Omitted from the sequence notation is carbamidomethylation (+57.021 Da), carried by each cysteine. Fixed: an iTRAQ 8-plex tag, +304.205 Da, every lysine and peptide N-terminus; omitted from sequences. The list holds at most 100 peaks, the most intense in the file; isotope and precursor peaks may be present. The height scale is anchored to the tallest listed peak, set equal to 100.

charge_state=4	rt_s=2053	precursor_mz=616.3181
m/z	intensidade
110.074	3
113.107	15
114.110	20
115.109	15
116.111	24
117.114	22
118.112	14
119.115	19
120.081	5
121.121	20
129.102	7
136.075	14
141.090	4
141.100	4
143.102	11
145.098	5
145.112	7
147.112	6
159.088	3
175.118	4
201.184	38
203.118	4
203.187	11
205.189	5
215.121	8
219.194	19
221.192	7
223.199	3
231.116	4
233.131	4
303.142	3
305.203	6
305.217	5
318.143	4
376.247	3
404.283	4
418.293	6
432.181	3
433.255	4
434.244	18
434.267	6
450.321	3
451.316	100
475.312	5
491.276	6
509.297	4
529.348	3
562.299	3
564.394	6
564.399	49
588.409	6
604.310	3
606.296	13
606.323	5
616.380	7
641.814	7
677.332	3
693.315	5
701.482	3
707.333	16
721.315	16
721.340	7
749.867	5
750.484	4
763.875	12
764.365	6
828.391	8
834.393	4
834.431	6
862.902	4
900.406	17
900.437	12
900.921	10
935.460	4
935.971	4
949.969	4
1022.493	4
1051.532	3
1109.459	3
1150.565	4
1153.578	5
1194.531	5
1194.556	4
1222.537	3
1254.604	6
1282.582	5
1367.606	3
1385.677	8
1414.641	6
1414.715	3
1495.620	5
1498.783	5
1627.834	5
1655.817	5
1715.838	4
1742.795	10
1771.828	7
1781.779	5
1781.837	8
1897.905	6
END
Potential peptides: {"EGN(deam)DLYREMIESGVIK": "99%"}
Error: -22.4 ppm
Explained intensity: 54%
Backbone bonds with an ion: 14 of 15
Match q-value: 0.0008
Order not shown by the fragments: Y6-R7
Explained peaks:
113.107: reporter ion
114.110: reporter ion
115.109: reporter ion
116.111: reporter ion
117.114: reporter ion
118.112: reporter ion
119.115: reporter ion
121.121: reporter ion
136.075: imm(Y)
305.217: tag ion
433.255: internal LYR
434.244: b1
451.316: y1
491.276: b2
562.299: internal LYRE
564.399: y2
606.296: b3
641.814: b8(2+)
707.333: b9(2+)
721.340: b4
763.875: b10(2+)
764.365: b10(2+) M+1
828.391: b11(2+)
834.431: b5
862.902: b12-H2O(2+)
900.437: b13(2+)
949.969: b14(2+)
1153.578: b7
1282.582: b8
1655.817: b11
1742.795: b12
1781.837: b13-H2O

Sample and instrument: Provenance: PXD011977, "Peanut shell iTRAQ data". The sample comes from Arachis hypogaea. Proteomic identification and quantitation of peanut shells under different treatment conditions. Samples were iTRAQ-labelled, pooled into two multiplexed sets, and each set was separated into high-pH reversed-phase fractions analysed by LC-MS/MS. The digestion used trypsin. Acquired on TripleTOF 5600.